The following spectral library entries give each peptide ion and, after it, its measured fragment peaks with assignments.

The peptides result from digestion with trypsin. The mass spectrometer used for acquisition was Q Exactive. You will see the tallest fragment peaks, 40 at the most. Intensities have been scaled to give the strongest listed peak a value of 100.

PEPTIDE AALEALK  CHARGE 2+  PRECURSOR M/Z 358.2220
    110.072 = 3
    115.087 = 100 a2
    120.081 = 20
    129.102 = 67 y1-H2O
    130.086 = 37 y1-NH3
    136.076 = 21
    143.082 = 36 b2
    143.118 = 3
    147.113 = 75 y1
    157.134 = 45 int AL-CO
    169.098 = 3
    173.092 = 10 int EA-CO
    175.119 = 3
    183.076 = 3 int EA-H2O
    185.129 = 31 int AL
    199.181 = 3
    201.087 = 20 int EA
    201.123 = 9
    203.103 = 6
    215.139 = 29 int LE-CO
    234.145 = 5
    242.147 = 2
    242.186 = 7 y2-H2O
    243.134 = 62 int LE
    258.144 = 10
    260.197 = 43 y2
    296.161 = 8 int ALE-H2O
    314.172 = 82 int ALE
    328.150 = 3
    331.234 = 54 y3
    385.209 = 12 b4
    427.252 = 3 int LEAL
    434.261 = 3
    442.268 = 18 y4-H2O
    460.278 = 44 y4
    510.108 = 3
    573.361 = 45 y5
    634.103 = 3
    644.393 = 22 y6
    720.956 = 3
Confidence: almost certain, 99%